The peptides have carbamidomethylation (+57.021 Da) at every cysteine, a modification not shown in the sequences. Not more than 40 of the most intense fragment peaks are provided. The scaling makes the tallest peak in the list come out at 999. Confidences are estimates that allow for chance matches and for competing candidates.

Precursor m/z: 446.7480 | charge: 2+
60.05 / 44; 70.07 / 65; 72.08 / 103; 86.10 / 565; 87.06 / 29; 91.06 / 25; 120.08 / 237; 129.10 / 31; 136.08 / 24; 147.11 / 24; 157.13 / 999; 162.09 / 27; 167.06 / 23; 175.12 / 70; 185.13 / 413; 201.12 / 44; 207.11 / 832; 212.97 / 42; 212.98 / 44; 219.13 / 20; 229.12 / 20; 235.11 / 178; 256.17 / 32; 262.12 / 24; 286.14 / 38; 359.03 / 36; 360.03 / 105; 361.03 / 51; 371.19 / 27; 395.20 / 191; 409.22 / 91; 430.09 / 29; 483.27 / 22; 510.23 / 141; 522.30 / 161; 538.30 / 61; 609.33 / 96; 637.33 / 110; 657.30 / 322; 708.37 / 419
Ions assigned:
157.13,a2
207.11,SF-28 internal
86.10,imm L/I
708.37,y6
185.13,b2
120.08,imm F
235.11,SF internal
522.30,y4
637.33,y5
409.22,y3
175.12,y1
60.05,imm S
201.12,IS internal
256.17,b3
371.19,b4
229.12,DI internal
Candidates, best first: {"AIADISFR": "99%"}
PTMs: none | Formula: C40H65N11O12 | Calculated monoisotopic mass: 891.4814 Da | Cleavages seen: 5 of 7 | Protein: Insulysin (CNAG_07805, J9VJB1) | Residues: 481-488 | Measured neutral mass: 891.481 Da | Residues the ladder does not order: A1-I2, S6-F7

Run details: Source organism: Cryptococcus neoformans VNI. The sample: strain: clinical isolate 2807 (VNI); material: cytoplasmic protein extract of yeast cells; medium: minimal medium. Protease for the digest: trypsin. Note that the instrument was Q Exactive HF.